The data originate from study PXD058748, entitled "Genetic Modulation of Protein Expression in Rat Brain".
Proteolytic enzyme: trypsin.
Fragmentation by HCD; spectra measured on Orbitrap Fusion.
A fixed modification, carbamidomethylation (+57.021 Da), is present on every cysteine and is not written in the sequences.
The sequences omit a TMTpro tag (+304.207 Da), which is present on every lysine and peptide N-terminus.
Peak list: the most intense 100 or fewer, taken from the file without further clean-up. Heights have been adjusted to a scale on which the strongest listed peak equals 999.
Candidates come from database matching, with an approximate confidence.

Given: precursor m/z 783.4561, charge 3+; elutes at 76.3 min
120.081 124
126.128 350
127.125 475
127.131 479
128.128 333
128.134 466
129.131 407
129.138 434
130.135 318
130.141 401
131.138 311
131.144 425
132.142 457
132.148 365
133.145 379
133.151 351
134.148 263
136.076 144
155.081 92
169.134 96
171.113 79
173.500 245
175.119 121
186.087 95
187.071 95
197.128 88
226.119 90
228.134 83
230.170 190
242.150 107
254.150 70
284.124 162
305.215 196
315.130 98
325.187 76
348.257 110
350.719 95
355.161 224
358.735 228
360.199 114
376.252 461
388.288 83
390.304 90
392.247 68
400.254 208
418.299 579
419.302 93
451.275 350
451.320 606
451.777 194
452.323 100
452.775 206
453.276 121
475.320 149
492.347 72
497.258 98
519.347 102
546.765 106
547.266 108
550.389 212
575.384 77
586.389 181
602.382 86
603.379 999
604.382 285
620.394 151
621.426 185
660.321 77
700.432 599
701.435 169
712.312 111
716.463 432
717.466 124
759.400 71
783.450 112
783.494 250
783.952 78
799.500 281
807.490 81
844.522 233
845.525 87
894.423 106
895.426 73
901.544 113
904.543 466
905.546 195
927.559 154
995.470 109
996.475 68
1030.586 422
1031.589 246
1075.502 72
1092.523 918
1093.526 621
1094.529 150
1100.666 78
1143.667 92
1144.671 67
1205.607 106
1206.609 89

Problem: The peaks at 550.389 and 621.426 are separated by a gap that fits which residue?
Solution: Peak-to-peak difference 71.037; matches alanine (A), residue mass 71.037.

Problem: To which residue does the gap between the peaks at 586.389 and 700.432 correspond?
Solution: The residue matching the gap of 114.043 is asparagine (N), residue mass 114.043.

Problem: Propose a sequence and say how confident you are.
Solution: APLNVQFSSPVPGEAVK
ID confidence: very strong, 99%

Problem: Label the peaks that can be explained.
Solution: 120.08 = imm(F); 126.13 = reporter ion; 127.13 = reporter ion; 127.13 = reporter ion; 128.13 = reporter ion; 128.13 = reporter ion; 129.13 = reporter ion; 129.14 = reporter ion; 130.14 = reporter ion; 130.14 = reporter ion; 131.14 = reporter ion; 131.14 = reporter ion; 132.14 = reporter ion; 132.15 = reporter ion; 133.15 = reporter ion; 133.15 = reporter ion; 134.15 = reporter ion; 254.15 = int VPG; 284.12 = int PGE; 305.22 = intact tag; 325.19 = int PLN; 348.26 = a1; 355.16 = int PGEA; 376.25 = b1; 451.32 = y1; 452.32 = y1 isotope; 452.78 = y6++; 453.28 = y6++ isotope; 550.39 = y2; 586.39 = b3; 621.43 = y3; 700.43 = b4; 701.44 = b4 isotope; 783.45 = precursor+++; 799.50 = b5; 807.49 = y5; 904.54 = y6; 905.55 = y6 isotope; 927.56 = b6; 1100.67 = y8
Probably co-isolated: IGQLQGEIIPTSFYHQGR [z=3] - 175.12 = y1; 360.20 = y3; 475.32 = b2; 497.26 = y4; 603.38 = b3; 660.32 = y5; 716.46 = b4; 844.52 = b5; 894.42 = y7; 901.54 = b6; 995.47 = y8; 1030.59 = b7; 1092.52 = y9; 1143.67 = b8; 1205.61 = y10